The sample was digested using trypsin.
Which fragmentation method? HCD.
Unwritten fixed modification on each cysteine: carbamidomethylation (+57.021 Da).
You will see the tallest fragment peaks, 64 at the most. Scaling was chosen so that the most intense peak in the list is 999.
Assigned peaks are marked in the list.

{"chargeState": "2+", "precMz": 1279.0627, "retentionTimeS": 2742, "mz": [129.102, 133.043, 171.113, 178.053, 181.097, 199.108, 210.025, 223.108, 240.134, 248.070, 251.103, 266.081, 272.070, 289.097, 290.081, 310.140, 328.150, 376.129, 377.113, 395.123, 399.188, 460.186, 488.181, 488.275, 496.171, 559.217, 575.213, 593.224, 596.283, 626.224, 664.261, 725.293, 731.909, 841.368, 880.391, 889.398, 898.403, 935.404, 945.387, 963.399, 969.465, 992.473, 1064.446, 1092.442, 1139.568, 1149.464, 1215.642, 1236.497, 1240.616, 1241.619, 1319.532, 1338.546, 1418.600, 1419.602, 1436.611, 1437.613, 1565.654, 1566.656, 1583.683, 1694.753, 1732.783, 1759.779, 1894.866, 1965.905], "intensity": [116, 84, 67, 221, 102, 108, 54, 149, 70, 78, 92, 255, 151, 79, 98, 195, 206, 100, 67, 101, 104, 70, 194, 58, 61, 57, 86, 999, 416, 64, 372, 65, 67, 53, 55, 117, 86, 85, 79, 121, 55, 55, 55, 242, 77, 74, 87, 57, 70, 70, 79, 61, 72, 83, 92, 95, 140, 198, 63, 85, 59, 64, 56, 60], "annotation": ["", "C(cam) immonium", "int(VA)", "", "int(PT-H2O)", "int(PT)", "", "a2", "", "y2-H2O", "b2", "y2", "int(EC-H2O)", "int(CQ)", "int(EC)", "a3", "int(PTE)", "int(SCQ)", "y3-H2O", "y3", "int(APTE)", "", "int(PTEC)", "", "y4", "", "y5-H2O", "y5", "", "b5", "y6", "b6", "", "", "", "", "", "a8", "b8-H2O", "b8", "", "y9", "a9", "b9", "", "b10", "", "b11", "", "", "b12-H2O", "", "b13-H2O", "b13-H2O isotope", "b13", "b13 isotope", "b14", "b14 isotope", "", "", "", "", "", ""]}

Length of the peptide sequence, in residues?
Length: 23 residues.

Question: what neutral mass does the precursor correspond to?
2556.111 Da; that is (m/z − 1.00728) times 2.

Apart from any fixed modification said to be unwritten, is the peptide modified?
No modifications to list.

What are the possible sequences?
SYSCQVTHEGSTVEKTVAPTECS, probability 99%